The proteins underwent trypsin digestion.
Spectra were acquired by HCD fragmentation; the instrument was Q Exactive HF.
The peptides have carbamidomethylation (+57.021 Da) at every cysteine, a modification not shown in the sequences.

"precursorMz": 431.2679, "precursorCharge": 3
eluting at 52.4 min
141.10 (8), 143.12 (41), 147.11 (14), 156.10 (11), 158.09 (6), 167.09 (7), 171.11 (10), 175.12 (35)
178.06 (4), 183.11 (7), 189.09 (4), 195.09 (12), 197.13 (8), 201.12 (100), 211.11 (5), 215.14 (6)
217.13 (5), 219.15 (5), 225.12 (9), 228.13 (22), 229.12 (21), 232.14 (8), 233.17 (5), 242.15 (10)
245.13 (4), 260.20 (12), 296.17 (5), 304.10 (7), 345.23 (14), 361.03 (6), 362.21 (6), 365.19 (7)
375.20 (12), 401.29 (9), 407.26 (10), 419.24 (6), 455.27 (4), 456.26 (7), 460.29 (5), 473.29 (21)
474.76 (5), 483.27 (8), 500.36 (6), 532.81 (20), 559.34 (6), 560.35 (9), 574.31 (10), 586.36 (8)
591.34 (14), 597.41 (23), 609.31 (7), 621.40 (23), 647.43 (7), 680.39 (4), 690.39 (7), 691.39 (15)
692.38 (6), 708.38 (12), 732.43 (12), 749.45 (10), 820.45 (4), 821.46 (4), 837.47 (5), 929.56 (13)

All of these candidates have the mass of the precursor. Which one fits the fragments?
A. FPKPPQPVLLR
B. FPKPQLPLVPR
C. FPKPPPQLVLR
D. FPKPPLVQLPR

A, sequence FPKPPQPVLLR.

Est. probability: 99%
Assigned peaks: y_1-NH3 = 158.09, y_1 = 175.12, a_2 = 217.13, b_2 = 245.13, a_3 = 345.23, y_3 = 401.29, y_8^2 = 460.29, y_4 = 500.36, b_10^2 = 559.34, y_5 = 597.41
Apparently also in the isolation window: AVGHPFVIQLGR (3+), giving b_2 = 171.11, b_3 = 228.13, y_2 = 232.14, b_4 = 365.19, y_4 = 473.29, y_5 = 586.36, b_6 = 609.31, b_7 = 708.38, y_8 = 929.56